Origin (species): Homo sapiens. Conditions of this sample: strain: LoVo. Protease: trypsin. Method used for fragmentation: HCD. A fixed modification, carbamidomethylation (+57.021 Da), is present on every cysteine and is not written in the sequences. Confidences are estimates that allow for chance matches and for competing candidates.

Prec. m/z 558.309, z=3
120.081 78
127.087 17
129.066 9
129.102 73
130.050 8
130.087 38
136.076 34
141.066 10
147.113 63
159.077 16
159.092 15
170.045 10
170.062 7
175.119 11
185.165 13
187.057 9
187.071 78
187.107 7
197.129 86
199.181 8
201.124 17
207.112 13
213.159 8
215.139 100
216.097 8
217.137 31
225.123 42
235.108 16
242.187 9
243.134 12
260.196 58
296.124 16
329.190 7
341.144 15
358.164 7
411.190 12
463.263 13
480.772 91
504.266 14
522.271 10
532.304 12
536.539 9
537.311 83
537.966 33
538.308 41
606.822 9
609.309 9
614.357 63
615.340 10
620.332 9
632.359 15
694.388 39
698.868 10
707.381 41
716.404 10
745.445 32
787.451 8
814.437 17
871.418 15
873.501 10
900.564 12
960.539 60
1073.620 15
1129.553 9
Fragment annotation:
147.113: y1 +K
260.196: y2 +L
504.266: y4 +DE
632.359: y5 +K
745.445: y6 +L
873.501: y7 +Q
960.539: y8 +S
480.772: y8^2+
1073.620: y9 +I
537.311: y9^2+
694.388: y12^2+ +GEK
463.263: y12^3+
129.102: y1-18
130.087: y1-17
242.187: y2-18
614.357: y5-18
615.340: y5-17
Peptide call: [Carbamyl]-ELGEKISQLKDELK
Assignment confidence: firm
PTMs: carbamylation on the N-terminus
Elemental formula: C72H125N19O26
Calculated mass: 1671.9043 Da
Explained intensity: 41%
Cleavages seen: 9 of 13
Organism: Homo sapiens